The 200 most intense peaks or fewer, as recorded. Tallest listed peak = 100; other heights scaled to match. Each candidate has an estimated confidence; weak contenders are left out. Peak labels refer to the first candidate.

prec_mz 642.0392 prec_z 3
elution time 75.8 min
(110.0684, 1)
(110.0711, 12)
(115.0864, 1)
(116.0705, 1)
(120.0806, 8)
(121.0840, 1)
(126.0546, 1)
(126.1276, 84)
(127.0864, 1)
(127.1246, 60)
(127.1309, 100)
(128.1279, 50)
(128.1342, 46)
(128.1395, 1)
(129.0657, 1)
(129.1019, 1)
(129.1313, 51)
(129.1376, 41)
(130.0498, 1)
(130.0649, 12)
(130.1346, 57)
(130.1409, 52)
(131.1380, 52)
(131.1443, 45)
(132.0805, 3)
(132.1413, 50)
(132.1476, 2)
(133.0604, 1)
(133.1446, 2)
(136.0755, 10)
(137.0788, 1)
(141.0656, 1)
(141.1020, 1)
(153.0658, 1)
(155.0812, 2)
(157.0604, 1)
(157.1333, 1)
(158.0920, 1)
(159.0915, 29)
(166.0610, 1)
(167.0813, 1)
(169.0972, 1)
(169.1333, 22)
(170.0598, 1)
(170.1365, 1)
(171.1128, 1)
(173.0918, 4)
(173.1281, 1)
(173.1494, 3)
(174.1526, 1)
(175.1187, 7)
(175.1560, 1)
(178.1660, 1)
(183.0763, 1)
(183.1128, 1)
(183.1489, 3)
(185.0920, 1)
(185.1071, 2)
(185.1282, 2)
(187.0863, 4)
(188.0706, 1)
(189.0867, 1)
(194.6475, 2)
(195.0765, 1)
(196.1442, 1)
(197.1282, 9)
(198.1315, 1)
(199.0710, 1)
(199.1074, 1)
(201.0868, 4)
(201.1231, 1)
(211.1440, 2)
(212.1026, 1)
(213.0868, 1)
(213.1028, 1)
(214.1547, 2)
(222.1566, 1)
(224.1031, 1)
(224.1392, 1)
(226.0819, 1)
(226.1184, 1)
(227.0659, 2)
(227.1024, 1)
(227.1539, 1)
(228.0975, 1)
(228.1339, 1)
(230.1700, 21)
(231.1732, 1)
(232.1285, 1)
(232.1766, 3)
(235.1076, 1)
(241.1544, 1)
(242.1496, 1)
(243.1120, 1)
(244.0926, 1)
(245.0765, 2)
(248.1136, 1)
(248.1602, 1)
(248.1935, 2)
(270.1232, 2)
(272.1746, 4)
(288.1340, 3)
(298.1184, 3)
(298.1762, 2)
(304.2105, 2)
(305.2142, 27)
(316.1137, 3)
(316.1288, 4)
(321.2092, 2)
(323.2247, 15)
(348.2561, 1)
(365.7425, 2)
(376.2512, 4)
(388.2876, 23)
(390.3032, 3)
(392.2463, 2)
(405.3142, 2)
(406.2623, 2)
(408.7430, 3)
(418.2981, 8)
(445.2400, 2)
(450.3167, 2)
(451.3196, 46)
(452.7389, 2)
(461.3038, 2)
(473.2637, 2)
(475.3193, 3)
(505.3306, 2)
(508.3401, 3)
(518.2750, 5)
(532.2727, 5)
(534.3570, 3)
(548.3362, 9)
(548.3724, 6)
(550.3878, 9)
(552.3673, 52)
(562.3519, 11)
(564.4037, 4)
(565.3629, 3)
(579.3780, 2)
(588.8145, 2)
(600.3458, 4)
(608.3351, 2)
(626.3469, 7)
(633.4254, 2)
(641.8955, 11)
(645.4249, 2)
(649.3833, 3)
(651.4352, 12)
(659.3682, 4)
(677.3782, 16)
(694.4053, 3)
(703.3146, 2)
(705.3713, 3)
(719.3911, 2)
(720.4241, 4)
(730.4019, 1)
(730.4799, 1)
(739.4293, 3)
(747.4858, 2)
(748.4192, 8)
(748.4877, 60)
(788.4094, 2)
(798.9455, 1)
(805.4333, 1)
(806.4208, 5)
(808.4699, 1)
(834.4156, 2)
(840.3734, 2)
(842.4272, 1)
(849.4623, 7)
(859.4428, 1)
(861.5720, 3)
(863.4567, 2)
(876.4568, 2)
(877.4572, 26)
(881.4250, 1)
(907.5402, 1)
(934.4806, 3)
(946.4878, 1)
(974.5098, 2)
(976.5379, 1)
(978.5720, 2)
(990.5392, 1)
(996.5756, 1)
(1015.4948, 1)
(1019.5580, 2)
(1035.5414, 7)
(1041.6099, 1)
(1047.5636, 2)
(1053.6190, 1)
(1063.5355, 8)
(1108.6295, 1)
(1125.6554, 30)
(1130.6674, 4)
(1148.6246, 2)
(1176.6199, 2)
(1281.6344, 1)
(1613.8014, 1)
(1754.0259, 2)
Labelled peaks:
ion	m/z
y1	451.3196
y2	552.3673
y3	651.4352
y4	748.4877
y5	861.5720
b2	201.0868
b3	316.1137
b4	748.4192
b5	877.4572
b6	1063.5355
b6(2+)	532.2727
b7	1176.6199
b7(2+)	588.8145
y2-H2O	534.3570
y3-H2O	633.4254
y4-H2O	730.4799
y4-H2O(2+)	365.7425
b2-H2O	183.0763
b4-H2O	730.4019
b5-H2O	859.4428
a2	173.0918
a4	720.4241
a5	849.4623
a6	1035.5414
a7	1148.6246
internal PVT	298.1762
internal EDK(tmtpro)-H2O	659.3682
internal EDK(tmtpro)	677.3782
internal EDK(tmtpro)E	806.4208
internal DK(tmtpro)EW	863.4567
Imm-W	159.0915
tag ion	305.2142
reporter	126.1276
reporter	127.1246
reporter	127.1309
reporter	128.1279
reporter	128.1342
reporter	128.1395
reporter	129.1313
reporter	129.1376
reporter	130.1346
reporter	130.1409
reporter	131.1380
reporter	131.1443
reporter	132.1413
reporter	132.1476
reporter	133.1446
Candidate peptides:
* AEDK(tmtpro)EWIPVTK(tmtpro) (99%)
Chemical formula: C76[13C]14H144N16[15N]4O25
Mass error: -0.3 ppm
Matched intensity: 70%
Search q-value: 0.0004
Order not shown by the fragments: A1-E2

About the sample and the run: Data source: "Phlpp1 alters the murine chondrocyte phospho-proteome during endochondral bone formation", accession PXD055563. Organism(s): Mus musculus. Sample conditions: material: chondrocytes; extract: total protein (unenriched); fraction: 02. Digest: trypsin. Mass spectrometer used: Orbitrap Fusion Lumos.